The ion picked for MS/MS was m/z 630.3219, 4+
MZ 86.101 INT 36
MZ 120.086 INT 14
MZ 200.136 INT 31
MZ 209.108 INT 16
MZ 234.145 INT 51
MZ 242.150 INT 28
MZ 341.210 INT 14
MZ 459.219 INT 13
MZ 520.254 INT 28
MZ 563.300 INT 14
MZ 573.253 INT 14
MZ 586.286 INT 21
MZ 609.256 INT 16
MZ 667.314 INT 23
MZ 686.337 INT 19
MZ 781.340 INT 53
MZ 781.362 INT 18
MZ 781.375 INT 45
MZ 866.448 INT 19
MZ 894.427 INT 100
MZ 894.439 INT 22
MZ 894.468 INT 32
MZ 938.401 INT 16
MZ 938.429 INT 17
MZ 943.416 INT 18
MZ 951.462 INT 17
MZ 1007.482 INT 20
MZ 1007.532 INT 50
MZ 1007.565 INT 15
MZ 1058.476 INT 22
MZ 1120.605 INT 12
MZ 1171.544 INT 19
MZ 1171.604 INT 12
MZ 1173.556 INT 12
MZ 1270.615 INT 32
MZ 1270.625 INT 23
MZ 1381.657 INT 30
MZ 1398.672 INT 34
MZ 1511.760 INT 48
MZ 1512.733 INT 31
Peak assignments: {"234.145": "y2", "563.300": "y5", "1058.476": "y9", "1171.544": "y10", "586.286": "y10²⁺", "1270.625": "y11", "1398.672": "y12", "1511.760": "y13", "520.254": "b5", "667.314": "b6", "781.362": "b7", "894.439": "b8", "1007.532": "b9", "1120.605": "b10", "1381.657": "y12-NH3", "866.448": "a8", "459.219": "internal PDVF"}
Ranking: {"AHPDVFNLLLQVLDEGH(cam)LTDSK": "55%", "AHPDVFNLLLQVLDE(cam)GHLTDSK": "10%", "AHPDVFNLLLQVLD(cam)EGHLTDSK": "10%"}
Precursor neutral mass: 2517.258 Da

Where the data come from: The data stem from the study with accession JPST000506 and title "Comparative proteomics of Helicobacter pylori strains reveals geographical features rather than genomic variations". The study profiles the whole proteomes of 7 Helicobacter pylori strains by LC-MS/MS. It searches the data against a non-redundant tryptic peptide database built from 52 sequenced H. pylori genomes, so that strains without a sequenced genome can also be analysed. Strains are clustered by proteome profile and compared with genome-based clustering, and phosphorylation sites are identified. Sample details: organism: Helicobacter pylori. Proteolysis: trypsin.